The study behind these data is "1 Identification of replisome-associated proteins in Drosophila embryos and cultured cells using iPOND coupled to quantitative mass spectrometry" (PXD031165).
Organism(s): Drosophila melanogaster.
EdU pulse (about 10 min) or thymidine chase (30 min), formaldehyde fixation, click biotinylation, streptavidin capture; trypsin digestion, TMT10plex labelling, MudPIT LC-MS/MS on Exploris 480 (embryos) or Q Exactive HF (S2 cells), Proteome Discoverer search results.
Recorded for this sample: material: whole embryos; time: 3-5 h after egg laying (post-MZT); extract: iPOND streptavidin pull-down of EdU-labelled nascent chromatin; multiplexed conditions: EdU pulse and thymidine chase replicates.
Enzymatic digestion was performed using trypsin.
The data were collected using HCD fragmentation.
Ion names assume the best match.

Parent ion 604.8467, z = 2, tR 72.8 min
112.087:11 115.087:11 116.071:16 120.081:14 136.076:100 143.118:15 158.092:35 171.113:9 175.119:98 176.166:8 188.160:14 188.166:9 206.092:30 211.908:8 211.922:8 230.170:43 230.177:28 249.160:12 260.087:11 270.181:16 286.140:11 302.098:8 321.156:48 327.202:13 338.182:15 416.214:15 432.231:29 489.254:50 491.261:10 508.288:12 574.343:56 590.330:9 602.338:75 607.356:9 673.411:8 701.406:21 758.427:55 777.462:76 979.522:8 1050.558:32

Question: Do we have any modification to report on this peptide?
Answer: Yes (a TMT 6/10/11-plex tag on the N-terminus).

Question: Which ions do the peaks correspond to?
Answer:
175.12: y1
338.18: y2
508.29: y4
607.36: y5
777.46: y7
432.23: b2
489.25: b3
602.34: b4
701.41: b5
758.43: b6
158.09: y1-NH3
321.16: y2-NH3
491.26: y4-NH3
590.33: y5-NH3
574.34: a4
673.41: a5
143.12: int GI-CO
171.11: int GI
270.18: int GIV
286.14: int DGI
327.20: int GIVG
112.09: immonium R-NH3
136.08: immonium Y
230.17: cleaved tag

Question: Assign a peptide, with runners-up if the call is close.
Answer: [TMT6plex]-SDGIVGLYR
Match probability: 99%
Other contenders: nothing close

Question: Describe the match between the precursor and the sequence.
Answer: The calculated m/z comes out at 604.8455, for an error of +2.0 ppm.

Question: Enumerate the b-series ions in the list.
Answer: b2, b3, b4, b5 and b6.